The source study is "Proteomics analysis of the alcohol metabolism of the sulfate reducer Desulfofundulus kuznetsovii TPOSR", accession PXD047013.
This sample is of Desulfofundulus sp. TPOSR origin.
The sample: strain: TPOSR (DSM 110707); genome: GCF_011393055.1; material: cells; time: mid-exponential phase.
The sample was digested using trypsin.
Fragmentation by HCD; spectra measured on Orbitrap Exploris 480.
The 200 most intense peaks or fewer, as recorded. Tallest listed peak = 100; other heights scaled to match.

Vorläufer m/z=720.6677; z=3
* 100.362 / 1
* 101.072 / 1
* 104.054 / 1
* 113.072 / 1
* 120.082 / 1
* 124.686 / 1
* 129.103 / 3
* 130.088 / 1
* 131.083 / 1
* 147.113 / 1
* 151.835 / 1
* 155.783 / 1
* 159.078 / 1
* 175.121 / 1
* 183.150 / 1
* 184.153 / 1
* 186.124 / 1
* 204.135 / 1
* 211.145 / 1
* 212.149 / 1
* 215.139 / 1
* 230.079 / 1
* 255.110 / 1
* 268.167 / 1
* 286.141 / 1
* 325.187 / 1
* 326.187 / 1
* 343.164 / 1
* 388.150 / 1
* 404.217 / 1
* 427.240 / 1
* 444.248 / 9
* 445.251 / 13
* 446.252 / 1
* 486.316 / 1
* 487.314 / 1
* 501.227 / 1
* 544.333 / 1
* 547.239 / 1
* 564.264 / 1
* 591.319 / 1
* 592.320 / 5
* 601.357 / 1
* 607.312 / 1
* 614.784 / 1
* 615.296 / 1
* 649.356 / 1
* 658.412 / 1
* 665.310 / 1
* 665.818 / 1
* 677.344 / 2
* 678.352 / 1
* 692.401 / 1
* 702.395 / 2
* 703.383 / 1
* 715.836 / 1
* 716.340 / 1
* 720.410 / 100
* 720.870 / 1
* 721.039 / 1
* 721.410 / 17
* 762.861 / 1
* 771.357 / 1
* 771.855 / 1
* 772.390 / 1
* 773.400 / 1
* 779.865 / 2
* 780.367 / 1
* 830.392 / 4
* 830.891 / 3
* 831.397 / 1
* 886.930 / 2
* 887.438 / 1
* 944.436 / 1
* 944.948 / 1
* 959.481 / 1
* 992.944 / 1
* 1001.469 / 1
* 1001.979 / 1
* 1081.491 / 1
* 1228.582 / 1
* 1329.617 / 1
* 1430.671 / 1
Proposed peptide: GTNDLTQTTFGFSRDDAEGK, firm
PTMs: none
Molecular formula: C90H138N26O36
Monoisotopic mass: 2158.9767 Da
Precursor error: +2.1 ppm
Explained intensity: 21%
Cleavages seen: 12 of 19
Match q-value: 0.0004
Measured neutral mass: 2158.981 Da
Specificity: one end was not made by the enzyme
Ion assignments: {"101.072": "Q immonium", "120.082": "F immonium", "129.103": "y1-H2O", "130.088": "y1-NH3", "131.083": "a2", "147.113": "y1", "159.078": "b2", "186.124": "y2-H2O", "204.135": "y2", "255.110": "b3-H2O", "343.164": "internal-NDL", "388.150": "b4", "404.217": "y4", "444.248": "internal-LTQT", "501.227": "b5", "614.784": "y11^2+", "665.310": "y12^2+", "715.836": "y13^2+", "716.340": "y13^2+ isotope", "771.357": "y14-NH3^2+", "771.855": "y14-NH3^2+ isotope", "779.865": "y14^2+", "780.367": "y14^2+ isotope", "830.392": "y15^2+", "830.891": "y15^2+ isotope", "831.397": "y15^2+ 2nd isotope", "886.930": "y16^2+", "887.438": "y16^2+ isotope", "944.436": "y17^2+", "992.944": "y18-NH3^2+", "1001.469": "y18^2+", "1001.979": "y18^2+ isotope", "1081.491": "y10", "1228.582": "y11", "1329.617": "y12", "1430.671": "y13"}